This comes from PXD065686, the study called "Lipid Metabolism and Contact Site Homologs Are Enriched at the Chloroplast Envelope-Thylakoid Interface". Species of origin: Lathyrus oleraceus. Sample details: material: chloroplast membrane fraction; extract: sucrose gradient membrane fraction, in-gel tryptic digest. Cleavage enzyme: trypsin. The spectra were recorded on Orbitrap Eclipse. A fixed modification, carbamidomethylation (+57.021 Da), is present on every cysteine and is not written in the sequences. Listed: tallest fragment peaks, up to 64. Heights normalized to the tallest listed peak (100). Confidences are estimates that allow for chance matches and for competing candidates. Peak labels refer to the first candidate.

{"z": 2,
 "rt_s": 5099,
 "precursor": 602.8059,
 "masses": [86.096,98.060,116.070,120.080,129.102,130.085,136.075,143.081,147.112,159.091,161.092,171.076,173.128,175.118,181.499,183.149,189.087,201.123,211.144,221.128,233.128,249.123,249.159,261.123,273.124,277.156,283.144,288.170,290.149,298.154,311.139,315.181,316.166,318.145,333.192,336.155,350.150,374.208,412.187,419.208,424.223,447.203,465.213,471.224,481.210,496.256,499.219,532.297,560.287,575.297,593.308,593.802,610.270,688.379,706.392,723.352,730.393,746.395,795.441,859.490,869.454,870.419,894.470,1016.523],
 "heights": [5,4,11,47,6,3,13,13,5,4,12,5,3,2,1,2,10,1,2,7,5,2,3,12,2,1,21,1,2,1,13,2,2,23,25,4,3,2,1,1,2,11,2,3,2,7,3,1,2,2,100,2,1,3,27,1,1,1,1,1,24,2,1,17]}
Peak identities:
* 147.112 = y1
* 333.192 = y2
* 496.256 = y3
* 593.308 = y4
* 706.392 = y5
* 869.454 = y6
* 1016.523 = y7
* 189.087 = b2
* 336.155 = b3
* 499.219 = b4
* 129.102 = y1-H2O
* 130.085 = y1-NH3
* 315.181 = y2-H2O
* 316.166 = y2-NH3
* 575.297 = y4-H2O
* 171.076 = b2-H2O
* 318.145 = b3-H2O
* 481.210 = b4-H2O
* 161.092 = a2
* 471.224 = a4
* 593.802 = p-H2O 2+
* 183.149 = int(IP-CO)
* 211.144 = int(IP)
* 221.128 = int(TF-CO)
* 233.128 = int(PY-CO)
* 249.123 = int(TF)
* 249.159 = int(YI-CO)
* 261.123 = int(PY)
* 277.156 = int(YI)
* 283.144 = int(FY-CO)
* 311.139 = int(FY)
* 350.150 = int(YW)
* 374.208 = int(YIP)
* 412.187 = int(TFY)
* 424.223 = int(FYI)
* 447.203 = int(PYW)
* 560.287 = int(IPYW)
* 86.096 = Imm-L/I
* 120.080 = Imm-F
* 136.075 = Imm-Y
* 159.091 = Imm-W
Proposed peptide: STFYIPYWK
Chance of being right: 99%
Could also be: none close
Chemical formula: C62H81N11O14
Calculated mass: 1203.5964 Da
Precursor mass error: +0.7 ppm
Share of listed intensity explained: 88%
Cleavages seen: 7 of 8
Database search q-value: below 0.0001
Order not shown by the fragments: S1-T2